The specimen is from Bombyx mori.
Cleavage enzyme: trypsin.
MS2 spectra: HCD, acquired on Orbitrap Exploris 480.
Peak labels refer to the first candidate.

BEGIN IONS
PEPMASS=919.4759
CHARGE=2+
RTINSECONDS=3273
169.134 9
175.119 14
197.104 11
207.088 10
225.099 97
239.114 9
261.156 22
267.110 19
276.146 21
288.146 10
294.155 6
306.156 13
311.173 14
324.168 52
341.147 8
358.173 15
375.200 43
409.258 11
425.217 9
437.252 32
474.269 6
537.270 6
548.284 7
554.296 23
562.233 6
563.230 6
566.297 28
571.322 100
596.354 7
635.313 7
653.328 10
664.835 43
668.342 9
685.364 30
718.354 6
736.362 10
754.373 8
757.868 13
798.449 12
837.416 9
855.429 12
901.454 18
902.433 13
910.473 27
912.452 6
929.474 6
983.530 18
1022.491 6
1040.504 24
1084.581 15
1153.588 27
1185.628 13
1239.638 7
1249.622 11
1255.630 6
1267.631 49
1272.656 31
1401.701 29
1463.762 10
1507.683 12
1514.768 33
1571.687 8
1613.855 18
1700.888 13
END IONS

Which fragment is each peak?
261.156: y2
375.200: y3
474.269: y4
571.322: y5
685.364: y6
798.449: y7
983.530: y9
1084.581: y10
1185.628: y11
1272.656: y12
1401.701: y13
1613.855: y15
1700.888: y16
225.099: b2
324.168: b3
437.252: b4
566.297: b5
653.328: b6
754.373: b7
855.429: b8
912.452: b9
1040.504: b10
1153.588: b11
1267.631: b12
1463.762: b14
358.173: y3-NH3
554.296: y5-NH3
668.342: y6-NH3
1255.630: y12-NH3
207.088: b2-H2O
306.156: b3-H2O
548.284: b5-H2O
635.313: b6-H2O
736.362: b7-H2O
837.416: b8-H2O
1022.491: b10-H2O
1249.622: b12-H2O
197.104: a2
409.258: a4
1239.638: a12
910.473: precursor-H2O++
311.173: int(NPV)
425.217: int(NPVN)

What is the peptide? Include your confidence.
HSVIESTTGQLNPVNNK
Certainty: 99%

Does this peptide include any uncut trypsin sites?
There are none.

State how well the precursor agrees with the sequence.
Against the calculated m/z of 919.4738, the error is +2.3 ppm.